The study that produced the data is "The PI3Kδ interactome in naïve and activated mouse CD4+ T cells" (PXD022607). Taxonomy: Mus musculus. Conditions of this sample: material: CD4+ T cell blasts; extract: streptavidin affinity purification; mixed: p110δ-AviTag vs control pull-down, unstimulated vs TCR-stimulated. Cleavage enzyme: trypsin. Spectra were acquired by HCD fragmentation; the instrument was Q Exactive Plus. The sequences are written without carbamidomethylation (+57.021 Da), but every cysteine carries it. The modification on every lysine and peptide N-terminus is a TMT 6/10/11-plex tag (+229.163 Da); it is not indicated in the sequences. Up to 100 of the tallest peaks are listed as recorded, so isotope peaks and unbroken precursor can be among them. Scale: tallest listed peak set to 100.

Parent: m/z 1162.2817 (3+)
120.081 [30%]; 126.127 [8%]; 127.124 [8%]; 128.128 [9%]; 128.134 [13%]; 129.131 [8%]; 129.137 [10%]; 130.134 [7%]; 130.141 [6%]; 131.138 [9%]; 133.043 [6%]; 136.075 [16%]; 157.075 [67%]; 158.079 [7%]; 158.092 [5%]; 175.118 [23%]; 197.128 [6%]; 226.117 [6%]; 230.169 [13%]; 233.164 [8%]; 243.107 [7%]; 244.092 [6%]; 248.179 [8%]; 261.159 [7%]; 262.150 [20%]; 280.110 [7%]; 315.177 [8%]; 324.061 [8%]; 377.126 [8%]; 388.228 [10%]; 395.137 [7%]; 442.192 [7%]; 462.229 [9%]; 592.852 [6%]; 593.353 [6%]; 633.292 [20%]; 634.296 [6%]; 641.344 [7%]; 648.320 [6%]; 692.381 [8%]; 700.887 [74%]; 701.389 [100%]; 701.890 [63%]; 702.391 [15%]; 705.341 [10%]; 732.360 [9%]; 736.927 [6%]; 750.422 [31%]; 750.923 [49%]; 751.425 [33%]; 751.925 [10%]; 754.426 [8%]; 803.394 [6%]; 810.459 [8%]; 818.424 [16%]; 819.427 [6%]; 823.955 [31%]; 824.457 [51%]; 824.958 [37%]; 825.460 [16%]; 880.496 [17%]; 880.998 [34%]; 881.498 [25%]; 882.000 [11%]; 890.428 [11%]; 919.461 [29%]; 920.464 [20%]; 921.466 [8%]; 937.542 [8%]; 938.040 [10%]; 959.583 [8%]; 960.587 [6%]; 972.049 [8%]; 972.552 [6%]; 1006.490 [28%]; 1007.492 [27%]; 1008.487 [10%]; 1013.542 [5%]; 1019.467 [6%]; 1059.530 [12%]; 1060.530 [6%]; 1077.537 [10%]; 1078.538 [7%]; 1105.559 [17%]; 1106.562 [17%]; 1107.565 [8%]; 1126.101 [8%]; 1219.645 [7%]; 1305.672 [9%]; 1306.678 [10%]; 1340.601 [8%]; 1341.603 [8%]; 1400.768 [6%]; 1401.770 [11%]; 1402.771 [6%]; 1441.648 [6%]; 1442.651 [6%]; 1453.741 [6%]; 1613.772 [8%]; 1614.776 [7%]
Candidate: LRPLSYPQTDVFLICFSLVSPASFENVR
Confidence: almost certain
Chemical formula: C158[13C]4H251N38[15N]O44S; Monoisotopic mass: 3483.8427 Da; Mass error: -5.6 ppm; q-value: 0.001; Order not shown by the fragments: L1-Y6, P7-Q8, T9-D10, I14-F16, S17-L18, P21-E25, N26-V27
Peak annotations:
175.12 → y1+ +R
388.23 → y3+ +NV
919.46 → y8+
1006.49 → y9+ +S
1105.56 → y10+ +V
1305.67 → y12+ +SL
959.58 → b6+
592.85 → b8++ +PQ
1400.77 → b10+ +TD
700.89 → b10++
750.42 → b11++ +V
823.96 → b12++ +F
880.50 → b13++ +L
158.09 → y1-NH3+
692.38 → b10-NH3++
377.13 → internal CFS-H2O
395.14 → internal CFS
442.19 → internal PQTD
120.08 → imm(F)
133.04 → imm(C(cam))
136.08 → imm(Y)
230.17 → cleaved tag
126.13 → tag reporter
127.12 → tag reporter
128.13 → tag reporter
128.13 → tag reporter
129.13 → tag reporter
129.14 → tag reporter
130.13 → tag reporter
130.14 → tag reporter
131.14 → tag reporter
593.35 → b8++ isotope
701.39 → b10++ isotope
701.89 → b10++ 2nd isotope
702.39 → b10++ 3rd isotope
750.92 → b11++ isotope
751.43 → b11++ 2nd isotope
751.93 → b11++ 3rd isotope
824.46 → b12++ isotope
824.96 → b12++ 2nd isotope
825.46 → b12++ 3rd isotope
881.00 → b13++ isotope
881.50 → b13++ 2nd isotope
882.00 → b13++ 3rd isotope
920.46 → y8+ isotope
921.47 → y8+ 2nd isotope
960.59 → b6+ isotope
1007.49 → y9+ isotope
1008.49 → y9+ 2nd isotope
1106.56 → y10+ isotope
1107.57 → y10+ 2nd isotope
1306.68 → y12+ isotope
1401.77 → b10+ isotope
1402.77 → b10+ 2nd isotope